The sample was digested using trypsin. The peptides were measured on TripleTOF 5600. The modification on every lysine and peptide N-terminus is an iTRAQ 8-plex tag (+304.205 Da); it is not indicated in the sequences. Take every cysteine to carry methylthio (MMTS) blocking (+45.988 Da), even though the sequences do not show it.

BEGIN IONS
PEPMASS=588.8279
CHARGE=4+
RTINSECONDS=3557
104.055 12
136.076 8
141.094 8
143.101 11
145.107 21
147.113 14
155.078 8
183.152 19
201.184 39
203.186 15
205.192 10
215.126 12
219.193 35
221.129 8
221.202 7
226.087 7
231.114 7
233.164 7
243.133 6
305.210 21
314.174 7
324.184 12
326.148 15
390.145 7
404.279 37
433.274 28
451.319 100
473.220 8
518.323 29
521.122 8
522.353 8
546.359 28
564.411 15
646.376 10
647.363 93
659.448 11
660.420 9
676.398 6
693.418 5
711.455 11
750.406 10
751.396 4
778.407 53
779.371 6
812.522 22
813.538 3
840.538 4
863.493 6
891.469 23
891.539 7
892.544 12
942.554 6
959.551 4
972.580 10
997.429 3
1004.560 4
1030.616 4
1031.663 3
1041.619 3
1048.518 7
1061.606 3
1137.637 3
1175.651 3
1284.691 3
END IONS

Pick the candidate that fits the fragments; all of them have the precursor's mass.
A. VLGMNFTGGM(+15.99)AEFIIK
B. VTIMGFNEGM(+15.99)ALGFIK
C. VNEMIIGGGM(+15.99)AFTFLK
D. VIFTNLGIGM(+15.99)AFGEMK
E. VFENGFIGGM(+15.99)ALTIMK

Final answer: C, VNEMIIGGGM(+15.99)AFTFLK. Count of matched b and y ions: 3 for A, 3 for B, 11 for C, 2 for D and 2 for E.

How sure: good, 85%
Competing matches: VNEMIIGGGMAYTFLK (speculative, 10%)
Peak assignments (best match):
* 451.319 = y1
* 564.411 = y2
* 812.522 = y4
* 1030.616 = y6
* 404.279 = b1
* 518.323 = b2
* 647.363 = b3
* 778.407 = b4
* 1004.560 = b6
* 1061.606 = b7
* 1175.651 = b9
* 942.554 = y5-NH3
* 104.055 = Imm-M